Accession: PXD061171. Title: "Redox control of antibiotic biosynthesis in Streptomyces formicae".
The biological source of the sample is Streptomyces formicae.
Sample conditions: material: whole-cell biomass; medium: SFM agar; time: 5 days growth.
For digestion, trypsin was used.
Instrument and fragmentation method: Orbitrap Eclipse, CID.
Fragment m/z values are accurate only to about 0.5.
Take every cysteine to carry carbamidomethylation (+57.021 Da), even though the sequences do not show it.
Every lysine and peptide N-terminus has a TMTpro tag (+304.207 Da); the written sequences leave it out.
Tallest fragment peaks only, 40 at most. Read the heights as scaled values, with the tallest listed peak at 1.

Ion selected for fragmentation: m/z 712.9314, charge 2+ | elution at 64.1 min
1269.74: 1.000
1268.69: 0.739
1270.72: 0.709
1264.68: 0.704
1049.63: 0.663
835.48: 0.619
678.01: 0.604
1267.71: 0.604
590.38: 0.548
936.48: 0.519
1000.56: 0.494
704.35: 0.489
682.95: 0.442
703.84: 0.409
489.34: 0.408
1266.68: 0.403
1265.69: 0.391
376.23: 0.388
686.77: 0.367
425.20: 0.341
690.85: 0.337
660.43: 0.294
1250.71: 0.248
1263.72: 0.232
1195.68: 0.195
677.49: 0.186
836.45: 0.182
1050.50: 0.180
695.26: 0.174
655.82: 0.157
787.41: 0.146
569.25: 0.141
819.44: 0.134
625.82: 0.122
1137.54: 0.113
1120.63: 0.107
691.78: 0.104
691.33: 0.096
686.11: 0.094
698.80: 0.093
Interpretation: ALTPIAEHLR (confident, 99%)
Mods: only the fixed ones
Elemental formula: C58[13C]7H110N16[15N]2O17
Theoretical neutral mass: 1423.8472 Da
Mass error: +0.7 ppm
Intensity explained: 38%
Cleavages seen: 6 of 9
Species: Streptomyces formicae
Observed mass: 1423.848 Da
Order not fixed by the main ion series: P4-E7
What each peak is:
425.20  y3
835.48  y7
936.48  y8
1049.63  y9
376.23  b1
489.34  b2
590.38  b3
1000.56  b7
1137.54  b8
569.25  b8++
1250.71  b9
625.82  b9++
703.84  prec-H2O++
836.45  y7 iso1
1050.50  y9 iso1